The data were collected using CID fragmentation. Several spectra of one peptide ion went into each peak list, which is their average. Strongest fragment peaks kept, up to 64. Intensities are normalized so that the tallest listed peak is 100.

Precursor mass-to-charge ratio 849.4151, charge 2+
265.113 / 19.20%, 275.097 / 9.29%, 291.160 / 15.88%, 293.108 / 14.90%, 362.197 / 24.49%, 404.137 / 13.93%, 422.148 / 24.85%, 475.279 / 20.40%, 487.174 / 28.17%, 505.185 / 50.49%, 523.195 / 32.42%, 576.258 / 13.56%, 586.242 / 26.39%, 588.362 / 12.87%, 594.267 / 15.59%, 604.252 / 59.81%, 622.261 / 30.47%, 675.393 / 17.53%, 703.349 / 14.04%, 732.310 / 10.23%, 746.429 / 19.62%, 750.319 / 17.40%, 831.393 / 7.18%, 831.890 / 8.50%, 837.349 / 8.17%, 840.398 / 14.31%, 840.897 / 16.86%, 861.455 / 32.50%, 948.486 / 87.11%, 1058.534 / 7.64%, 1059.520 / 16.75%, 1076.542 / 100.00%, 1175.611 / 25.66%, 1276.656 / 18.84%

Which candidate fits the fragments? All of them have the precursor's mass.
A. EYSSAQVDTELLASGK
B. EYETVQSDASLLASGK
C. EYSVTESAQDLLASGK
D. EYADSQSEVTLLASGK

The answer is B. Matched b and y ions per candidate: 6 for A, 18 for B, 6 for C and 6 for D.

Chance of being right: 0.99
Peaks accounted for: a2 (265.11), b2-18 (275.10), y3 (291.16), b2 (293.11), y4 (362.20), b3-18 (404.14), b3 (422.15), y5 (475.28), b4-18 (505.19), b4 (523.20), y6 (588.36), a5 (594.27), b5-18 (604.25), b5 (622.26), y7 (675.39), y14^2+ (703.35), b6-18 (732.31), y8 (746.43), b6 (750.32), b7 (837.35), p-18^2+ (840.40), p-18^2+ isotope (840.90), y9 (861.46), y10 (948.49), y11-18 (1058.53), y11-17 (1059.52), y11 (1076.54), y12 (1175.61), y13 (1276.66)